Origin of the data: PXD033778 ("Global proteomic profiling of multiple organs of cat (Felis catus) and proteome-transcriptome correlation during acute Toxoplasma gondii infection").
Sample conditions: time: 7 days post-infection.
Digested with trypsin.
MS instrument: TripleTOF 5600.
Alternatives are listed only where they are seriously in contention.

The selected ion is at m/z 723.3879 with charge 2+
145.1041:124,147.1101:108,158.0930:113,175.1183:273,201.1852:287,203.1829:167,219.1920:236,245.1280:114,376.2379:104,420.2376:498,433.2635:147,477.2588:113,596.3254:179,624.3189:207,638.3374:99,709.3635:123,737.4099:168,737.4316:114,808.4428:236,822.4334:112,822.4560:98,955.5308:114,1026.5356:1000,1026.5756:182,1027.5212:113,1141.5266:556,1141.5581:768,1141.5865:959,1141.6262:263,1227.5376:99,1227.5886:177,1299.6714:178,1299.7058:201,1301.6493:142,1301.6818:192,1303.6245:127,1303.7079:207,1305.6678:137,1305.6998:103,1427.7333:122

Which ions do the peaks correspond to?
| m/z | ion |
|---|---|
| 175.1183 | y1 +R |
| 638.3374 | y5 |
| 709.3635 | y6 +A |
| 822.4560 | y7 +L |
| 1026.5356 | y9 +GF |
| 420.2376 | b1 +(itraq8)-D |
| 477.2588 | b2 +G |
| 624.3189 | b3 +F |
| 737.4099 | b4 +L |
| 808.4428 | b5 +A |
| 955.5308 | b6 +F |
| 158.0930 | y1-NH3 |
| 245.1280 | y2-NH3 |
| 596.3254 | a3 |

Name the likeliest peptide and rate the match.
1. (itraq8)-DGFLAFQTSR (99%)

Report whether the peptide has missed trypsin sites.
It has none.